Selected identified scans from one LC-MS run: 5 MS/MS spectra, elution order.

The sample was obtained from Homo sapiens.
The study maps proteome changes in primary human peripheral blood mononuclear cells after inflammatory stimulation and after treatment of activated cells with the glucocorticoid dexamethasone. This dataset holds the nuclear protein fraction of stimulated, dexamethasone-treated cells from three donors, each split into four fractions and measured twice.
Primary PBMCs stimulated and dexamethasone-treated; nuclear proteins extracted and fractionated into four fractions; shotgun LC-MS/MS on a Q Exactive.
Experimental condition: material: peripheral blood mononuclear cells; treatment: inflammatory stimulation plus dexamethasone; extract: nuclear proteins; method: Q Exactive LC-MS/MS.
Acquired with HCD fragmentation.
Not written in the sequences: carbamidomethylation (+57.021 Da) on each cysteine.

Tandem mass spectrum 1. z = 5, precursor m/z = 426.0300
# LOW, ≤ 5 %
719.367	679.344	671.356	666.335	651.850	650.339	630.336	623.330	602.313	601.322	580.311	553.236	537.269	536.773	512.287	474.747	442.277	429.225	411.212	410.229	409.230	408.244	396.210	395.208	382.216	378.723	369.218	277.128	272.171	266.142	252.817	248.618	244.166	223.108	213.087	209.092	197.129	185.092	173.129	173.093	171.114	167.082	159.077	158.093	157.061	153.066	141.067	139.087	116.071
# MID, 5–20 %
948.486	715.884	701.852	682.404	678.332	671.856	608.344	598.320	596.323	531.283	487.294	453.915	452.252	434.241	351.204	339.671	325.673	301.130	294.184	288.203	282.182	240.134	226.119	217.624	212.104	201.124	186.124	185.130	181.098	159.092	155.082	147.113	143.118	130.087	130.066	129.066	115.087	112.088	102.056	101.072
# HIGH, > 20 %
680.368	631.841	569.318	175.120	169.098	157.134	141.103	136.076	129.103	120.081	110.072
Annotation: 175.120 y1 +R; 288.203 y2 +I; 569.318 y5 +GSH; 682.404 y6 +L; 410.229 y7²⁺ +H; 596.323 y10²⁺ +SRE; 631.841 y11²⁺ +A; 680.368 y12²⁺ +P; 453.915 y12³⁺; 715.884 y13²⁺ +A; 169.098 b2 +PA; 282.182 b3 +L; 369.218 b4 +S; 598.320 b6 +TQ; 158.093 y1-NH3; 623.330 y11-NH3²⁺; 671.356 y12-H2O²⁺; 671.856 y12-NH3²⁺; 351.204 b4-H2O; 452.252 b5-H2O; 580.311 b6-H2O; 141.103 a2; 141.067 internal AS-H2O; 143.118 internal LG-CO; 157.134 internal AL-CO; 159.077 internal AS; 171.114 internal LG; 173.129 internal LS-CO; 185.130 internal AL; 201.124 internal LS; 226.119 internal QP; 240.134 internal APA; 395.208 internal HLGS; 678.332 internal PASREH; 101.072 imm(Q); 102.056 imm(E); 110.072 imm(H); 112.088 imm(R-NH3)
Hits:
  PALSTQPAPASREHLGSHIR as its M+1 isotope - fairly confident
Modified residues: none; Formula: C91H149N31O28; Source protein: Pro-interleukin-16 (IL16, Q14005); Residues: 812-831; Organism: Homo sapiens

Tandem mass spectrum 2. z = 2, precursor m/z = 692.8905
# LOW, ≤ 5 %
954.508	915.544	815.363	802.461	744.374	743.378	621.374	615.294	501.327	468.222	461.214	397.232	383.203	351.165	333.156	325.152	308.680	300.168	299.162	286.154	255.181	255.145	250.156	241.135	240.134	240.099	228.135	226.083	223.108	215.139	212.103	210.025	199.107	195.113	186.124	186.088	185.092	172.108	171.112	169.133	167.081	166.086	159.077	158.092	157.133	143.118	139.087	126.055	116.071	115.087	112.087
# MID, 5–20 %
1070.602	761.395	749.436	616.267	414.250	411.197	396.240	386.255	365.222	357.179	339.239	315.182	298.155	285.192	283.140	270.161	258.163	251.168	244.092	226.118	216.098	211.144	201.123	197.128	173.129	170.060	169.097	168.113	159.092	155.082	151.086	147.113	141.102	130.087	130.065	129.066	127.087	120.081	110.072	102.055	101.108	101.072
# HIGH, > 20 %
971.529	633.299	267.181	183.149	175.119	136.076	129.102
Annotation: 166.086 y1 +F; 223.108 y2 +G; 351.165 y3 +Q; 633.299 y6 +PGQ; 761.395 y7 +K; 971.529 y9 +PI; 1070.602 y10 +V; 315.182 b2 +KW; 414.250 b3 +V; 333.156 y3-H2O; 461.214 y4-H2O; 616.267 y6-NH3; 744.374 y7-NH3; 954.508 y9-NH3; 298.155 b2-NH3; 396.240 b3-H2O; 101.108 a1; 386.255 a3; 283.140 internal PGQ; 339.239 internal PIK; 411.197 internal PGQQ; 468.222 internal PGQQG; 621.374 internal PIKPGQ; 101.072 imm(Q); 120.081 imm(F); 159.092 imm(W)
Hits:
  KWVPIKPGQQGF - confident
Modified residues: none; Formula: C67H101N17O15; Source protein: Ena/VASP-like protein (EVL, Q9UI08); Residues: 22-33; Organism: Homo sapiens

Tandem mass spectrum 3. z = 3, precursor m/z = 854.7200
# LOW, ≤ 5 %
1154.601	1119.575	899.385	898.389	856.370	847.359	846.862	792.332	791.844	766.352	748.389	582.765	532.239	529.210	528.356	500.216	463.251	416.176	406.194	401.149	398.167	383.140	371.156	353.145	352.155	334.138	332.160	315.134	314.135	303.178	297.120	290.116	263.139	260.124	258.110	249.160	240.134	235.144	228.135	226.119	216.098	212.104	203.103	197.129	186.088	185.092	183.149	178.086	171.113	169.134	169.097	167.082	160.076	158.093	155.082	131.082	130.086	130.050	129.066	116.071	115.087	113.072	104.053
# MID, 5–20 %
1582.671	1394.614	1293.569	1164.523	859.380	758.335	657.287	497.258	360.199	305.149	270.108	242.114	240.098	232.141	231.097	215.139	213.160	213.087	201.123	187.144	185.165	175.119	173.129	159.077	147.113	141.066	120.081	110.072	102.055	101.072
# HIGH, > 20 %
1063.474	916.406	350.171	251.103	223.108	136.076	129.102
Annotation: 175.119 y1 +R; 232.141 y2 +G; 303.178 y3 +A; 360.199 y4 +G; 497.258 y5 +H; 657.287 y6 +C; 758.335 y7 +T; 859.380 y8 +T; 916.406 y9 +G; 1063.474 y10 +F; 532.239 y10²⁺; 1164.523 y11 +T; 582.765 y11²⁺; 1293.569 y12 +E; 1394.614 y13 +T; 1582.671 y15 +GM; 791.844 y15²⁺; 251.103 b2 +SY; 350.171 b3 +V; 463.251 b4 +L; 158.093 y1-NH3; 371.156 y7-NH3²⁺; 898.389 y9-H2O; 899.385 y9-NH3; 846.862 y16-H2O²⁺; 847.359 y16-NH3²⁺; 332.160 b3-H2O; 223.108 a2; 129.066 internal GA; 131.082 internal TG-CO; 141.066 internal TG-H2O; 159.077 internal TG; 185.092 internal TT-H2O; 185.165 internal VL-CO; 186.088 internal QG; 187.144 internal LT-CO; 197.129 internal LT-H2O; 203.103 internal TT; 213.087 internal TE-H2O; 213.160 internal VL; 215.139 internal LT; 231.097 internal TE; 235.144 internal YV-CO; 240.098 internal EQ-H2O; 242.114 internal TGT-H2O; 258.110 internal EQ; 260.124 internal TGT; 263.139 internal YV; 290.116 internal GMT; 416.176 internal GTEQ; 101.072 imm(Q); 102.055 imm(E); 104.053 imm(M); 110.072 imm(H); 120.081 imm(F); 136.076 imm(Y)
Hits:
  SYVLTGTEQGMTETFGTTCHGAGR as its M+1 isotope - fairly confident
Modified residues: only the fixed ones; Formula: C106H165N31O39S2; Source protein: RNA-splicing ligase RtcB homolog (RTCB, Q9Y3I0); Residues: 409-432; Organism: Homo sapiens

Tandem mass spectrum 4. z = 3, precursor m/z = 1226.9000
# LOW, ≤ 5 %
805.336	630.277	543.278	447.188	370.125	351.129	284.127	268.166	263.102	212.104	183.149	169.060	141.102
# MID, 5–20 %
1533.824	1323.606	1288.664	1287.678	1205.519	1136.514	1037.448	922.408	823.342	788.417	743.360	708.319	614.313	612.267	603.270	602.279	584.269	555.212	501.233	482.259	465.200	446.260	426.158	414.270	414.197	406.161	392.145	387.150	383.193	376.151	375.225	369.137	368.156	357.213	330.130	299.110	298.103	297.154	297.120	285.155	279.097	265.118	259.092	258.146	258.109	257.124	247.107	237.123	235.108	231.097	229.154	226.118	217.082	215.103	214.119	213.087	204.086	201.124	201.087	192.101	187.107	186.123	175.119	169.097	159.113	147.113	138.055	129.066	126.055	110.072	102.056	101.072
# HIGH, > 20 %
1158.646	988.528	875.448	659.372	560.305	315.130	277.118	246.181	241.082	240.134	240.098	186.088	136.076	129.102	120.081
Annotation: 246.181 y2 +KV; 375.225 y3 +E; 446.260 y4 +A; 560.305 y5 +N; 659.372 y6 +V; 788.417 y7 +E; 875.448 y8 +S; 988.528 y9 +L; 1158.646 y11 +GL; 1287.678 y12 +E; 265.118 b2 +YT; 708.319 b6; 823.342 b7 +D; 922.408 b8 +V; 1037.448 b9 +D; 1136.514 b10 +V; 612.267 b11²⁺ +S; 229.154 y2-NH3; 357.213 y3-H2O; 543.278 y5-NH3; 247.107 b2-H2O; 376.151 b3-H2O; 805.336 b7-H2O; 1205.519 b11-H2O; 603.270 b11-H2O²⁺; 237.123 a2; 285.155 internal VNA; 297.120 internal QEG-H2O; 315.130 internal QEG; 330.130 internal DVD; 387.150 internal EEQ; 392.145 internal DFE; 406.161 internal FEE; 414.197 internal EVNA; 465.200 internal SVYD; 555.212 internal YDFE; 101.072 imm(Q); 102.056 imm(E); 120.081 imm(F); 136.076 imm(Y)
Hits:
  YTEEGKDVDVSVYDFEEEQQEGLLSEVNAEKV as its M+1 isotope - fairly confident
Modified residues: none; Formula: C159H241N37O63; Source protein: Transcriptional repressor CTCF (CTCF, P49711); Residues: 214-245; Organism: Homo sapiens

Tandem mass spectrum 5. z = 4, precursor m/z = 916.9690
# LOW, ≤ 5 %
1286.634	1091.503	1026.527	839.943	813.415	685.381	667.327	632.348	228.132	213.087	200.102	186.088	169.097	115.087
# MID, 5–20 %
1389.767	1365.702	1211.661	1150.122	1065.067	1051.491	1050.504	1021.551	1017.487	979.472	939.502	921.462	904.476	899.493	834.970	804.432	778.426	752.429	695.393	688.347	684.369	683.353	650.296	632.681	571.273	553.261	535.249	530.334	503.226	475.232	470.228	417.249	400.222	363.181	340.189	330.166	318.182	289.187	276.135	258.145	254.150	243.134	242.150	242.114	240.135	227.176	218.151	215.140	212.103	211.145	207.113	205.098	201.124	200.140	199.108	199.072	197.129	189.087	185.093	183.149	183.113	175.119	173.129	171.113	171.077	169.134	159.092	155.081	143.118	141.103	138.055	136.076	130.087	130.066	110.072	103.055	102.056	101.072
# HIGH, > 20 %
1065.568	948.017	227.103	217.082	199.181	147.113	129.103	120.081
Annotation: 147.113 y1 +K; 218.151 y2 +A; 289.187 y3 +A; 417.249 y4 +Q; 530.334 y5 +L; 904.476 y9; 1211.661 y12 +PPL; 778.426 y15²⁺ +STR; 834.970 y16²⁺ +I; 899.493 y17²⁺ +E; 948.017 y18²⁺ +P; 632.348 y18³⁺; 1021.551 y19²⁺ +F; 1065.067 y20²⁺ +S; 1150.122 y22²⁺ +GI; 217.082 b2 +SE; 330.166 b3 +L; 1091.503 b12; 129.103 y1-H2O; 130.087 y1-NH3; 200.140 y2-H2O; 201.124 y2-NH3; 400.222 y4-NH3; 939.502 y18-NH3²⁺; 199.072 b2-H2O; 470.228 b5-H2O; 571.273 b6-H2O; 189.087 a2; 240.135 internal GIS-H2O; 242.114 internal PSG; 258.145 internal GIS; 340.189 internal PEI; 503.226 internal PSGGGF; 684.369 internal PEISTR; 101.072 imm(Q); 102.056 imm(E); 120.081 imm(F); 632.681 y18³⁺ isotope; 1065.568 y20²⁺ isotope
Hits:
  SELGTTPSGGGFFQGISFPEISTRPPLGSTELQAAK - fairly confident
Modified residues: none; Formula: C163H254N42O54; Source protein: Lamina-associated polypeptide 2, isoform alpha (TMPO, P42166); Residues: 207-242; Organism: Homo sapiens